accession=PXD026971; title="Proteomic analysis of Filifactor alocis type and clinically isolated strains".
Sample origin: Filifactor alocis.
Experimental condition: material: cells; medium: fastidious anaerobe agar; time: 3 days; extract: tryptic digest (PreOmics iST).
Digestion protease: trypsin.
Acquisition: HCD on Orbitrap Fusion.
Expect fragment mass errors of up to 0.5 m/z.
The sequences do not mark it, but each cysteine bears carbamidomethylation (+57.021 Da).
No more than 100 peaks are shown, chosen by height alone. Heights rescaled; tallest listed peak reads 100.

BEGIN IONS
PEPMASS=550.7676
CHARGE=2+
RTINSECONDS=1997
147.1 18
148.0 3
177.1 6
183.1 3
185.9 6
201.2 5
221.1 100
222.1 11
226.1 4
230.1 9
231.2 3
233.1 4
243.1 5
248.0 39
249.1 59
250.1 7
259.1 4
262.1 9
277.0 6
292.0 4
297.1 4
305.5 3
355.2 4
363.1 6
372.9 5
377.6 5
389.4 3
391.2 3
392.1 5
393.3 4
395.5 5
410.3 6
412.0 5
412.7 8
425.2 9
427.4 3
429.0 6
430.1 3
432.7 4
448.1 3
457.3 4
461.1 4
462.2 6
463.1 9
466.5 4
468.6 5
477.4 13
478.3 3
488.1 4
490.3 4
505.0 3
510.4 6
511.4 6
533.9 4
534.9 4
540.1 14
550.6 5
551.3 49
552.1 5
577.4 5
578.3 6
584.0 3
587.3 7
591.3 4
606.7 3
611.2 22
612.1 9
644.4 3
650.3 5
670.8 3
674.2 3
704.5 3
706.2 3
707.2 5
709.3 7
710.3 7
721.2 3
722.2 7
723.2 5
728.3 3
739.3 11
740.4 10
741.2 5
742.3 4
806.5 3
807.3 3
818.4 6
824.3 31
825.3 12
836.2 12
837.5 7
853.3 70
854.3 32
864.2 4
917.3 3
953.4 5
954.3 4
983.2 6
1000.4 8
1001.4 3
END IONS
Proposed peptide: FEDAKFDTK (confident, 99%)
Modifications: none
Molecular formula: C50H73N11O17
Calculated monoisotopic mass: 1099.5186 Da
Error: +1.9 ppm
Bonds covered: 7 of 8
Residues the ladder does not order: K5-F6
Interpreted peaks:
- y1, 147.1
- y2-H2O, 230.1
- y2, 248.0
- a2, 249.1
- b2-H2O, 259.1
- b2, 277.0
- y3, 363.1
- b3, 392.1
- b4, 463.1
- y8^2+, 477.4
- y6, 709.3
- b6-NH3, 721.2
- y7-NH3, 807.3
- y7, 824.3
- y7 iso1, 825.3
- b7-NH3, 836.2
- b7, 853.3
- b7 iso1, 854.3
- y8, 953.4